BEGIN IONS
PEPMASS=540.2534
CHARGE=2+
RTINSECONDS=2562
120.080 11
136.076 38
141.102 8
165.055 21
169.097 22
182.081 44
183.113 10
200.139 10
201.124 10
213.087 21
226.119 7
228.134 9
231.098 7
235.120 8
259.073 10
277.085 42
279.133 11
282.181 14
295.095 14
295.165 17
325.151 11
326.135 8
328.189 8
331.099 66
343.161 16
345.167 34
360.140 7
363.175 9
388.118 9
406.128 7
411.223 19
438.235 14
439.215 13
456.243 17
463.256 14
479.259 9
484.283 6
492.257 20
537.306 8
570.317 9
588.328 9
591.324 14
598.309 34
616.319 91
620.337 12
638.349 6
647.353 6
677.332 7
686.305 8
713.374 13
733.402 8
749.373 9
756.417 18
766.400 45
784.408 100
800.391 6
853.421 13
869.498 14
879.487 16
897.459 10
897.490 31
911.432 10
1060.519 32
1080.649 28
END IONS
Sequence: QVDIVTEEM[Oxidation]
Estimated confidence: 90%
Theoretical neutral mass: 1078.4852 Da | Mass error: +6.5 ppm | Explained intensity: 16% | Bonds covered: 4 of 8 | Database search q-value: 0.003 | Source protein: AP-3 complex subunit delta-1 (AP3D1, O14617) | Protein positions: 773-781 | Species: Homo sapiens | Residues whose order the peaks leave open: Q1-V2, V5-E7, E8-M9
Fragment assignments:
mz,ion
295.095,y2
228.134,b2
343.161,b3
456.243,b4
231.098,y2-64
277.085,y2-18
360.140,y3-64
406.128,y3-18
325.151,b3-18
326.135,b3-17
438.235,b4-18
439.215,b4-17
537.306,b5-18
638.349,b6-18
200.139,a2

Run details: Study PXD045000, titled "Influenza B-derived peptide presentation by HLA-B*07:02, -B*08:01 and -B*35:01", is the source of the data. Species of origin: Homo sapiens. No protease digestion was performed before the peptides were measured. MS used: Q Exactive.